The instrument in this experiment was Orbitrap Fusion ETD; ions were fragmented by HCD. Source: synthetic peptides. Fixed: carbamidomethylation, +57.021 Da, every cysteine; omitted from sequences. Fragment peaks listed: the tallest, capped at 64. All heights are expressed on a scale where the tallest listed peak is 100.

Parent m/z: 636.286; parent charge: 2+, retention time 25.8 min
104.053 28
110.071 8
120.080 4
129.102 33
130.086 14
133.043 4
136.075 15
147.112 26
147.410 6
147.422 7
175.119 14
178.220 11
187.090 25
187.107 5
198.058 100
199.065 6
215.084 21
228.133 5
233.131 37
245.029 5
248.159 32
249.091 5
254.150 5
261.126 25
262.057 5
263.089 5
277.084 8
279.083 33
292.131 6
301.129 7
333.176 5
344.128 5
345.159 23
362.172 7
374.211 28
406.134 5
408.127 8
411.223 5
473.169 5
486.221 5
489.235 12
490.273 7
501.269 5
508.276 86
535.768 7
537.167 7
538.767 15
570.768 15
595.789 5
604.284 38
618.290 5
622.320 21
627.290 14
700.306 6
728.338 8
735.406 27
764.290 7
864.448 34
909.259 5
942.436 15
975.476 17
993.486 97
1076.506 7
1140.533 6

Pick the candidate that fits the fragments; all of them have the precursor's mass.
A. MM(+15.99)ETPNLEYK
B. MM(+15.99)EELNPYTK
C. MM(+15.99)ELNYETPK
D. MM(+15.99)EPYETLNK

Choice B, MM(+15.99)EELNPYTK. Matched b and y ions per candidate: 7 for A, 14 for B, 7 for C and 7 for D.

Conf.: 95%
Identified fragments: {"147.112": "y1+", "248.159": "y2+", "411.223": "y3+", "508.276": "y4+", "622.320": "y5+", "735.406": "y6+", "864.448": "y7+", "993.486": "y8+", "1140.533": "y9+", "570.768": "y9++", "279.083": "b2+", "408.127": "b3+", "537.167": "b4+", "764.290": "b6+", "129.102": "y1-H2O+", "130.086": "y1-NH3+", "490.273": "y4-H2O+", "975.476": "y8-H2O+", "538.767": "y9-CH4SO++", "215.084": "b2-CH4SO+", "344.128": "b3-CH4SO+", "473.169": "b4-CH4SO+", "700.306": "b6-CH4SO+", "604.284": "precursor-CH4SO++", "627.290": "precursor-H2O++", "228.133": "internal-LN", "233.131": "internal-PY-CO", "249.091": "internal-M(+15.99)E-CO", "261.126": "internal-PY", "277.084": "internal-M(+15.99)E", "362.172": "internal-PYT", "406.134": "internal-M(+15.99)EE", "486.221": "internal-EELN", "104.053": "M immonium", "136.075": "Y immonium"}